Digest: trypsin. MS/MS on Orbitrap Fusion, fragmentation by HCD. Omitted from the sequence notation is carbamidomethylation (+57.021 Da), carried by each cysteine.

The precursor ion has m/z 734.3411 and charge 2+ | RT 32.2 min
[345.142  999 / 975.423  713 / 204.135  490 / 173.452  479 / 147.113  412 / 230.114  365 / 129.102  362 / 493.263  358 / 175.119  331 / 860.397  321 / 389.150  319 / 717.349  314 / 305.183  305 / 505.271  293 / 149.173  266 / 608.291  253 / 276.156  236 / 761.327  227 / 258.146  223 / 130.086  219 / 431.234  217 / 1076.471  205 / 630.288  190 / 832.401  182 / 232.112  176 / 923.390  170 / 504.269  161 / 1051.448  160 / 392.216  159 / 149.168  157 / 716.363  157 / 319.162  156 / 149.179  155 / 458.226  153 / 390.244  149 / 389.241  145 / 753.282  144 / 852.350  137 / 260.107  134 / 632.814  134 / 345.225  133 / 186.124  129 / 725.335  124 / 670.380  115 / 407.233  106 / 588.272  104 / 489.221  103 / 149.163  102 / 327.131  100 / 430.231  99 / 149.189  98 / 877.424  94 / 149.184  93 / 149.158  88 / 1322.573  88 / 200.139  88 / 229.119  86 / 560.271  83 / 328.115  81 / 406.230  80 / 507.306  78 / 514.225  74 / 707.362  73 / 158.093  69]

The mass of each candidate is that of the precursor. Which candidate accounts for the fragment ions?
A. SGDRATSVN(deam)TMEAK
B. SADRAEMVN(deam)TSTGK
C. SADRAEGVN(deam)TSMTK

Selected: B, SADRAEMVN(deam)TSTGK.

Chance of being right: 99%
Fragment assignments:
- y1, 147.113
- y2, 204.135
- y3, 305.183
- y4, 392.216
- y5, 493.263
- y6, 608.291
- y7, 707.362
- b6, 630.288
- b7, 761.327
- b8, 860.397
- b9, 975.423
- b10, 1076.471
- y1-H2O, 129.102
- y1-NH3, 130.086
- y2-H2O, 186.124
- a8, 832.401
- precursor-H2O²⁺, 725.335